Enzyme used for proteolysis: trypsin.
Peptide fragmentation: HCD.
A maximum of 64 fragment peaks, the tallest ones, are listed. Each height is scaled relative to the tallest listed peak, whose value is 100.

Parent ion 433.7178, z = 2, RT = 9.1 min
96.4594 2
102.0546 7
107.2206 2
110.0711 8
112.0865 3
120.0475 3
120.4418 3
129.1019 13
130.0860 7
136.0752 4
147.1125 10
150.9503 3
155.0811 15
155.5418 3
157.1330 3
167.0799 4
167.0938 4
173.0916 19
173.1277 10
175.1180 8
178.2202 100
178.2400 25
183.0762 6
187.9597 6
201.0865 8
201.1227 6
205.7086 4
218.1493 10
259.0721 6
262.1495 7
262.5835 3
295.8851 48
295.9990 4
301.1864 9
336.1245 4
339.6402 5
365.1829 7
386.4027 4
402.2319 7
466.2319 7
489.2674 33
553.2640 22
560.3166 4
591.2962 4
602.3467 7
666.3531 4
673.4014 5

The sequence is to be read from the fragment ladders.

At charge 2+, a precursor m/z of 433.7178 gives a neutral mass of 865.421 Da.

y series, read from the C-terminus, starting from water plus a proton (19.018):
y1 147.1125: +128.0947 = K
y2 218.1493: +71.0368 = A
y3 365.1829: +147.0336 = M(+15.99)
y4 466.2319: +101.0490 = T
y5 553.2640: +87.0321 = S
y6 666.3531: +113.0891 = L/I
Whole peptide (MH+) minus the last y ion: 200.08 = a gap that fits A + E (order open)

So far the sequence reads [200.08 Da]LSTM(+15.99)AK, with masses in place of the unread parts. I and L are not distinguished.

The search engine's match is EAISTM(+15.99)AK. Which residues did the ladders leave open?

200.08 Da is EA, whose residues add up to 200.080.
Peptide mass: 865.422 Da (calculated).

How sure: 99%
Assigned peaks:
102.0546 a1
129.1019 y1-H2O
130.0860 y1-NH3
147.1125 y1
173.0916 a2
183.0762 b2-H2O
201.0865 b2
201.1227 y2-NH3
218.1493 y2
301.1864 y3-CH4SO
336.1245 internal-STM(+15.99)
365.1829 y3
402.2319 y4-CH4SO
466.2319 y4
489.2674 y5-CH4SO
553.2640 y5
602.3467 y6-CH4SO
666.3531 y6